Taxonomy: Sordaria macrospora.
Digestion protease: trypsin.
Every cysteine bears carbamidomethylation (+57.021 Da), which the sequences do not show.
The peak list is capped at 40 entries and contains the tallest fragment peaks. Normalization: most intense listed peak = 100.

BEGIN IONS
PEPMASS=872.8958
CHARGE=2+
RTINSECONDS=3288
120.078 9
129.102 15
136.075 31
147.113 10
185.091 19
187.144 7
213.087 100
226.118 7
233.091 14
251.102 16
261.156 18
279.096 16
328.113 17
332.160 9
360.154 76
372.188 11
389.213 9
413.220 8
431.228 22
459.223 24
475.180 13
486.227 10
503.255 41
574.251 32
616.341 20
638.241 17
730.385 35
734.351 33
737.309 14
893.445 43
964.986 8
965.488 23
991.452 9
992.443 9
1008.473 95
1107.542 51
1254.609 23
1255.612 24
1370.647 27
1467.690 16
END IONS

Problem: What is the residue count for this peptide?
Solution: A total of 14 residues.

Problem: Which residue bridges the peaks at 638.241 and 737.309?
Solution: Observed 99.068, residue mass 99.068, matched to valine (V).

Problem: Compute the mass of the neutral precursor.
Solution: 1743.777 Da, found by subtracting 1.00728 from the m/z and multiplying the difference by 2.

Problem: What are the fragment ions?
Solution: 147.113 (y1), 261.156 (y2), 389.213 (y3), 503.255 (y4), 616.341 (y5), 730.385 (y6), 893.445 (y7), 1008.473 (y8), 1107.542 (y9), 1254.609 (y10), 279.096 (b2), 638.241 (b5), 737.309 (b6), 129.102 (y1-H2O), 372.188 (y3-NH3), 486.227 (y4-NH3), 991.452 (y8-NH3), 251.102 (a2), 185.091 (int. DP-CO), 213.087 (int. DP), 328.113 (int. DPD), 360.154 (int. PDF), 459.223 (int. PDFV), 475.180 (int. DPDF), 574.251 (int. PDFVD), 120.078 (imm F), 136.075 (imm Y), 1255.612 (y10 M+1)

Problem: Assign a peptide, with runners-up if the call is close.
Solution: YDPDFVDYNLNQNK
Estimated probability: 99%

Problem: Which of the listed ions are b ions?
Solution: b2, b5 and b6.

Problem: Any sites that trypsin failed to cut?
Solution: None were missed.

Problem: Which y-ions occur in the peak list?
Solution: y1, y2, y3, y4, y5, y6, y7, y8, y9 and y10.

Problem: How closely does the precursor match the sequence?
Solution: The error is +1.7 ppm, given a calculated m/z of 872.8943.